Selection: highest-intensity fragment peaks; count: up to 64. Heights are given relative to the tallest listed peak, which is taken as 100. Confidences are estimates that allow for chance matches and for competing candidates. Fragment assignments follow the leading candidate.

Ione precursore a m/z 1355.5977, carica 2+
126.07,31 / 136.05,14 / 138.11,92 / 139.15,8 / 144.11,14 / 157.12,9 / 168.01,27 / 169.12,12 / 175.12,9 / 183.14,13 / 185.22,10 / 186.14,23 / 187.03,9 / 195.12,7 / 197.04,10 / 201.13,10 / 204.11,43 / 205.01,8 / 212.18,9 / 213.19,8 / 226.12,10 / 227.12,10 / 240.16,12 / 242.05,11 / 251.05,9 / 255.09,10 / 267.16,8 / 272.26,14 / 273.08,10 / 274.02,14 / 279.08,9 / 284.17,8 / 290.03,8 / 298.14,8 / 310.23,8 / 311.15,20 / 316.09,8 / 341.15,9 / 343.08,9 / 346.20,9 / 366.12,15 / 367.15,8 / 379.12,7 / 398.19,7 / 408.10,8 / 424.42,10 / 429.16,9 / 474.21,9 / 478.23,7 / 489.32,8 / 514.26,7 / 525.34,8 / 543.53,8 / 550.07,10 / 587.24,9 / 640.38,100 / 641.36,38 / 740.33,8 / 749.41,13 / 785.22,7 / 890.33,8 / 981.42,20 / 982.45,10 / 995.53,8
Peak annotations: none made
Likeliest peptide: unidentified
Observed mass: 2709.181 Da

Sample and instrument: Derived from Mus musculus. These spectra were measured on Orbitrap Fusion Lumos. Fragment masses are of low resolution, good to about 0.5 m/z.